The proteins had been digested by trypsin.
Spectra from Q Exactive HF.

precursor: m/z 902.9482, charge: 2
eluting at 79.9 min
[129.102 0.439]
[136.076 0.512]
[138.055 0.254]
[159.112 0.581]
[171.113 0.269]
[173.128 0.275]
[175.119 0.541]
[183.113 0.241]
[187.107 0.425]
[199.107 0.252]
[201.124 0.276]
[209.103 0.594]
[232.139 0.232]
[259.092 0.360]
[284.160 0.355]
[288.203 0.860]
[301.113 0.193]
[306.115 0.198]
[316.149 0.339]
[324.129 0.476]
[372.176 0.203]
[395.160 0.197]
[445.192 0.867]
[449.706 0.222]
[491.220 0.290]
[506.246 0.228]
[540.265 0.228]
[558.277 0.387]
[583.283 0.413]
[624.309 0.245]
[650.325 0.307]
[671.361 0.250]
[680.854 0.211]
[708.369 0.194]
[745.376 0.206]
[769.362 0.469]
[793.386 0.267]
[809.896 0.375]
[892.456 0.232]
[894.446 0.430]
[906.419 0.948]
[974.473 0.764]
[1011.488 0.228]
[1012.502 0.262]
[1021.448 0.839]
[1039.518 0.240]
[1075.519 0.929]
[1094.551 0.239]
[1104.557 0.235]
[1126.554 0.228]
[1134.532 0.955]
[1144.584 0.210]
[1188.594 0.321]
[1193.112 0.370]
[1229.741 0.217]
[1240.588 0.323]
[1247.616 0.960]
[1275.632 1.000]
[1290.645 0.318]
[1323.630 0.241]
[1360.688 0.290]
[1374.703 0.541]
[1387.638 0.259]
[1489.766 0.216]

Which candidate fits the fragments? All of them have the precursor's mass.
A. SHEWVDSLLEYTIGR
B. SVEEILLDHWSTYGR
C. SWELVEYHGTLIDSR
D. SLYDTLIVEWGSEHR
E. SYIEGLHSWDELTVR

Answer: B

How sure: confident, 99%
Explained peaks:
1247.616	y_10
1134.532	y_9
906.419	y_7
445.192	b_4
1021.448	y_8
159.112	a_2
175.119	y_1
136.076	imm. Y
769.362	y_6
187.107	b_2
583.283	y_5
558.277	b_5
809.896	y_13++
259.092	EE internal
316.149	b_3
1360.688	y_11
671.361	b_6
624.309	y_10++
232.139	y_2
540.265	b_5-H2O
680.854	y_11++
745.376	y_12++
372.176	EEI internal
Probably mixed in: AM[Oxidation]SIM[Oxidation]NSFVNDIFER, 2+, precursor 903.41. Ions: y_6 793.386, y_7 892.456, y_8 1039.518, y_9 1126.554, y_10 1240.588, y_11 1387.638